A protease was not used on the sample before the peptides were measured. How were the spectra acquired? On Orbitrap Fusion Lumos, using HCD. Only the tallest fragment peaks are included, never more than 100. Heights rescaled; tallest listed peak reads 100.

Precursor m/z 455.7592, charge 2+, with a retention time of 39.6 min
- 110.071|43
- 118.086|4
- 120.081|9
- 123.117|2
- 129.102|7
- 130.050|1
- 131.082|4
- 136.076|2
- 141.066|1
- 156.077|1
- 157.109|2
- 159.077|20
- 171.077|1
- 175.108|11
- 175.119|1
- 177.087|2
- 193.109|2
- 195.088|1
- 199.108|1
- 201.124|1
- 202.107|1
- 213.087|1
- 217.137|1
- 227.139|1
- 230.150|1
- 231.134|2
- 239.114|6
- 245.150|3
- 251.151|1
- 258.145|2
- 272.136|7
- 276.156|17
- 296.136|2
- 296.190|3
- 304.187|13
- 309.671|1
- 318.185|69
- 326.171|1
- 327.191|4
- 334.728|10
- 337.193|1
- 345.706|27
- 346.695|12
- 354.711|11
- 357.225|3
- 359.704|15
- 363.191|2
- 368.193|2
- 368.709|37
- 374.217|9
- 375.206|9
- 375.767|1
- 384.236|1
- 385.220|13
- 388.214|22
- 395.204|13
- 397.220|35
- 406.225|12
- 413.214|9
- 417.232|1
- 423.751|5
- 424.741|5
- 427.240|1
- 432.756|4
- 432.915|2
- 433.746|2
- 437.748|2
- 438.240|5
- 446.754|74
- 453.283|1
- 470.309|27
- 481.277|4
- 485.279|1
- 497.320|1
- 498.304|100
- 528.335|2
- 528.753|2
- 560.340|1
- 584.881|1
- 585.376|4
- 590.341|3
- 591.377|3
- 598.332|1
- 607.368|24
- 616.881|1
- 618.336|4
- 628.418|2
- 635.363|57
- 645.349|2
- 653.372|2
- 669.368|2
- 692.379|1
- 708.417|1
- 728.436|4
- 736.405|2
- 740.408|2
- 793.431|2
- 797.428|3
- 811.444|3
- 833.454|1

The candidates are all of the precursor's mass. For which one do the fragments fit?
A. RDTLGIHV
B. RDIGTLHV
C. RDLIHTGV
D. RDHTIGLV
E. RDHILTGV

Answer: C
Matched b and y ions stand at 4 for A, 5 for B, 13 for C, 4 for D and 10 for E.

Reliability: high, 99%
Matched peaks: b4 498.304, precursor-H2O^2+ 446.754, b5^2+ 318.185, b5 635.363, immonium H 110.071, b6^2+ 368.709, b7^2+ 397.220, a4 470.309, a5 607.368, b7-H2O^2+ 388.214, int TG 159.077, y3 276.156, b6-H2O^2+ 359.704, y4-H2O 395.204, b3 385.220, y2 175.108, y4 413.214, b2 272.136, int HT 239.114, y1 118.086, b4-NH3 481.277, int TG-CO 131.082, b5-NH3 618.336, a3 357.225, y3-H2O 258.145, b7 793.431, b6 736.405, int HTG 296.136, b3-NH3 368.193, int IH 251.151, b5-NH3^2+ 309.671, int TG-H2O 141.066, a6 708.417